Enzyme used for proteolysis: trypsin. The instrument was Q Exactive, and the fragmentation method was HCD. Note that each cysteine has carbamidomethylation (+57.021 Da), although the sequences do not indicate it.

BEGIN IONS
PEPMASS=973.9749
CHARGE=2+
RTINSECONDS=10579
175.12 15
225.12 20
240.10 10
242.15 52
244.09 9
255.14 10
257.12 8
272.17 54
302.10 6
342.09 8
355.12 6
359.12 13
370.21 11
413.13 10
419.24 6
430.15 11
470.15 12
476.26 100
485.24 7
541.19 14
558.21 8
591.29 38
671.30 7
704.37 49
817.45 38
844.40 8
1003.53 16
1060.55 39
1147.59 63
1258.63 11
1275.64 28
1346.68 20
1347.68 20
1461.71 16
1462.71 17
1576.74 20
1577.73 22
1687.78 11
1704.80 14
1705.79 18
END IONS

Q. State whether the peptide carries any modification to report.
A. No, nothing to report.

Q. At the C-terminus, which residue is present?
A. R, that is, arginine.

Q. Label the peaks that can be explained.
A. 175.12 (y1) | 272.17 (y2) | 419.24 (y3) | 476.26 (y4) | 591.29 (y5) | 704.37 (y6) | 817.45 (y7) | 1003.53 (y8) | 1060.55 (y9) | 1147.59 (y10) | 1275.64 (y11) | 1346.68 (y12) | 1461.71 (y13) | 1576.74 (y14) | 242.15 (b2) | 255.14 (y2-NH3) | 1258.63 (y11-NH3) | 1687.78 (y15-H2O) | 225.12 (b2-NH3) | 302.10 (internal DDA) | 430.15 (internal DDAQ) | 1347.68 (y12 iso1) | 1462.71 (y13 iso1) | 1577.73 (y14 iso1)

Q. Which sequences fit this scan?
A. LQEDDAQSGWILDGFPR, 90%

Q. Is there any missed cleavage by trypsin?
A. No missed cleavages.

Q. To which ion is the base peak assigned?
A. Ion y4 is the peak at m/z 476.26: the last 4 residues (GFPR), charge 1+.

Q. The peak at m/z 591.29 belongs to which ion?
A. m/z 591.29 is due to y5, that is, the last 5 residues (DGFPR), charge 1+.